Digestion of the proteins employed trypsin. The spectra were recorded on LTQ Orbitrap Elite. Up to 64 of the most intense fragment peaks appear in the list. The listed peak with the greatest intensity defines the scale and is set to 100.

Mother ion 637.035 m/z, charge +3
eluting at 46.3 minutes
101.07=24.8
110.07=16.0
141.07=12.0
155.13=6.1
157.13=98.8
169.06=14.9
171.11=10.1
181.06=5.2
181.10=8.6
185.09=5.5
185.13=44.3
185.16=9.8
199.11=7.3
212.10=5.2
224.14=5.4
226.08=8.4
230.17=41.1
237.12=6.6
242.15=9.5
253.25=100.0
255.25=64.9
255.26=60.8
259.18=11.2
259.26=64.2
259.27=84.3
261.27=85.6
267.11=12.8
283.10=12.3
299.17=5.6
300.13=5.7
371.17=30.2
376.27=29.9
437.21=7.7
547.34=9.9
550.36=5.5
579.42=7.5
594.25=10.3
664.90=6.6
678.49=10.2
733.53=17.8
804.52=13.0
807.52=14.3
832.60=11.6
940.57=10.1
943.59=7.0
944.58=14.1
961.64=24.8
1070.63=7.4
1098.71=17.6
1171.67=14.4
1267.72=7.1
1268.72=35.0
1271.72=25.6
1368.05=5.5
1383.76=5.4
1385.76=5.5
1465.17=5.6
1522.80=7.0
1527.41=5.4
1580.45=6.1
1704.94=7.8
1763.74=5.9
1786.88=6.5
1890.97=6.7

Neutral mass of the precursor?
Result 1908.083 Da; calc: (m/z − 1.00728) × 3.

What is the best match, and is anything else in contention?
ALGQNPTEHEVK[+229.1629]K[+229.1629] - 0.99

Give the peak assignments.
immonium Q at 101.07; immonium H at 110.07; a2 at 157.13; b2 at 185.13; b3-H2O at 224.14; cleaved tag at 230.17; b3 at 242.15; int LGQ at 299.17; int GQN at 300.13; y1 at 376.27; int PTEHE at 594.25; y7++ at 664.90; y2 at 733.53; y3 at 832.60; y4 at 961.64; y5 at 1098.71